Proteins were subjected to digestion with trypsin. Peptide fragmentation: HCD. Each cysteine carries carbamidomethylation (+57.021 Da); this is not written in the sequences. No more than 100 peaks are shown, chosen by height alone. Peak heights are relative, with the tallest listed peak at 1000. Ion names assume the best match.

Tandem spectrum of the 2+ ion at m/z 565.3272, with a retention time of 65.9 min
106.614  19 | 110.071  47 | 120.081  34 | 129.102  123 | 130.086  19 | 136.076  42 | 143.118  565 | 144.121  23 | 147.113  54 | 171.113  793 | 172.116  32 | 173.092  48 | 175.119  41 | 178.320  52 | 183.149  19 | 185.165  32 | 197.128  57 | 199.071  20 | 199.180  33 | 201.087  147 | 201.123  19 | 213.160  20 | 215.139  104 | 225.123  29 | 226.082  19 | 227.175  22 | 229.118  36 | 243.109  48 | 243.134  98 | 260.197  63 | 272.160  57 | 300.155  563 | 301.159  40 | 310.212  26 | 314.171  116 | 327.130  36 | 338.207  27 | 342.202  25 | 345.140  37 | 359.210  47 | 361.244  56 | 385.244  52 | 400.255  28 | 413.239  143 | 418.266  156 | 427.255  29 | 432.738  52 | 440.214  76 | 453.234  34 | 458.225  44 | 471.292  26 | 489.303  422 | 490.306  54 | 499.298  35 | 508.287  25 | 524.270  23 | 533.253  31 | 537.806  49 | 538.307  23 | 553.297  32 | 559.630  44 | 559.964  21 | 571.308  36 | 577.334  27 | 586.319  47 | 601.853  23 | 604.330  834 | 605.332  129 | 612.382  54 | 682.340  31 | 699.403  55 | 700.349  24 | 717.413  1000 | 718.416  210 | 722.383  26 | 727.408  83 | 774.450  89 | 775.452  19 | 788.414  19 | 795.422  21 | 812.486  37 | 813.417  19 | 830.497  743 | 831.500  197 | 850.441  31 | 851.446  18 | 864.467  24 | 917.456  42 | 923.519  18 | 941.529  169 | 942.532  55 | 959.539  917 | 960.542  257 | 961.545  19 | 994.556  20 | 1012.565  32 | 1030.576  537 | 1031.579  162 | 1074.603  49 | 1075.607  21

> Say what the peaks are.
y7 717.413, y9 959.539, y6 604.330, b2 171.113, y8 830.497, a2 143.118, b3 300.155, y10 1030.576, y5 489.303, y9 isotope 960.542, y7 isotope 718.416, y8 isotope 831.500, y9-H2O 941.529, y10 isotope 1031.579, y4 418.266, int. AE 201.087, b4 413.239, y6 isotope 605.332, y1-H2O 129.102, int. AEL 314.171, int. TL 215.139, int. EL 243.134, y2 260.197, int. TL-H2O 197.128, a3 272.160, y3 361.244, y9-H2O isotope 942.532, y7-H2O 699.403, y5 isotope 490.306, y1 147.113, a4 385.244, int. AE-CO 173.092, y7 2+ 359.210, y6-H2O 586.319, b3 isotope 301.159, y8-H2O 812.486, int. DAGT 345.140, int. ID 229.118, int. LI-CO 199.180, y10-H2O 1012.565, b2 isotope 172.116, int. AELI 427.255, int. EL-H2O 225.123, y4-H2O 400.255, y5-H2O 471.292, int. LID 342.202, a2 isotope 144.121, int. LI 227.175, y9 2nd isotope 961.545, int. ID-CO 201.123, y1-NH3 130.086

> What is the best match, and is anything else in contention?
VAELIDAGTLK, probability 0.99

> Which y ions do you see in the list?
y1, y2, y3, y4, y5, y6, y7, y8, y9 and y10.

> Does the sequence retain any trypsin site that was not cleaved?
No site was missed.

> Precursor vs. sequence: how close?
Theory gives m/z 565.3268; the error is then +0.7 ppm.